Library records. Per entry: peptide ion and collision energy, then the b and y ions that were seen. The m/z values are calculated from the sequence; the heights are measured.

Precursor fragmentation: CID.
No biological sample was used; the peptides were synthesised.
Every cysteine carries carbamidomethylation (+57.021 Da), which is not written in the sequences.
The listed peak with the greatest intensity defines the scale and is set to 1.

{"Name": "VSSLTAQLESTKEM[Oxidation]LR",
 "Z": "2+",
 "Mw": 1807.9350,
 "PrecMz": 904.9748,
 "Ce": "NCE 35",
 "peaks": [[1122.582, 1.00, "y9"], [880.456, 0.91, "y7"], [1009.498, 0.82, "y8"], [1250.641, 0.55, "y10"], [1321.678, 0.45, "y11"], [564.281, 0.27, "y4"], [692.376, 0.27, "y5"], [711.867, 0.27, "y12(2+)"], [768.409, 0.27, "y13(2+)"], [793.424, 0.27, "y6"], [811.925, 0.27, "y14(2+)"], [1374.711, 0.27, "b13"], [1422.726, 0.27, "y12"], [559.309, 0.18, "b6"], [661.343, 0.18, "y11(2+)"], [687.367, 0.18, "b7"], [800.451, 0.18, "b8"], [817.919, 0.18, "b15(2+)"], [855.441, 0.18, "y15(2+)"], [435.238, 0.09, "y3"], [625.824, 0.09, "y10(2+)"], [687.859, 0.09, "b13(2+)"], [929.494, 0.09, "b9"]]}

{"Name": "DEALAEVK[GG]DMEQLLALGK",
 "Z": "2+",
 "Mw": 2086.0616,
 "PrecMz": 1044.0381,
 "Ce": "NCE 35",
 "peaks": [[1359.730, 1.00, "y11"], [1117.592, 0.82, "y10"], [1458.798, 0.45, "y12"], [1587.841, 0.44, "y13"], [986.525, 0.42, "y17(2+)"], [388.255, 0.37, "y4"], [1002.565, 0.31, "y9"], [728.346, 0.30, "b7"], [1699.821, 0.29, "b14"], [629.278, 0.26, "b6"], [922.003, 0.25, "y16(2+)"], [1883.942, 0.25, "b16"], [871.525, 0.24, "y8"], [501.340, 0.23, "y5"], [829.943, 0.23, "y14(2+)"], [742.482, 0.20, "y7"], [970.484, 0.20, "b8"], [1771.962, 0.20, "y15"], [1658.878, 0.19, "y14"], [1770.858, 0.19, "b15"], [885.933, 0.16, "b15(2+)"], [614.424, 0.15, "y6"], [317.218, 0.14, "y3"], [316.114, 0.13, "b3"], [429.198, 0.11, "b4"], [729.903, 0.11, "y12(2+)"], [500.235, 0.10, "b5"], [1085.511, 0.10, "b9"], [1586.737, 0.10, "b13"], [680.369, 0.08, "y11(2+)"], [793.872, 0.08, "b13(2+)"], [1345.594, 0.07, "b11"], [1473.653, 0.07, "b12"], [501.786, 0.05, "y9(2+)"], [1216.551, 0.05, "b10"], [737.330, 0.04, "b12(2+)"], [850.414, 0.03, "b14(2+)"], [942.475, 0.03, "b16(2+)"], [543.259, 0.02, "b9(2+)"]]}

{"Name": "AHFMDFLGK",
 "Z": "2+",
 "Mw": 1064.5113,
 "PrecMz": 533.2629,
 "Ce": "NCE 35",
 "peaks": [[857.423, 1.00, "y7"], [497.744, 0.51, "y8(2+)"], [209.103, 0.32, "b2"], [710.354, 0.28, "y6"], [356.172, 0.17, "b3"], [464.287, 0.14, "y4"], [862.392, 0.11, "b7"], [602.239, 0.10, "b5"], [579.314, 0.08, "y5"], [487.212, 0.07, "b4"], [749.308, 0.05, "b6"], [919.413, 0.05, "b8"], [204.134, 0.04, "y2"], [317.218, 0.03, "y3"], [460.210, 0.03, "b8(2+)"], [290.160, 0.02, "y5(2+)"], [355.681, 0.02, "y6(2+)"], [244.110, 0.01, "b4(2+)"], [375.157, 0.01, "b6(2+)"]]}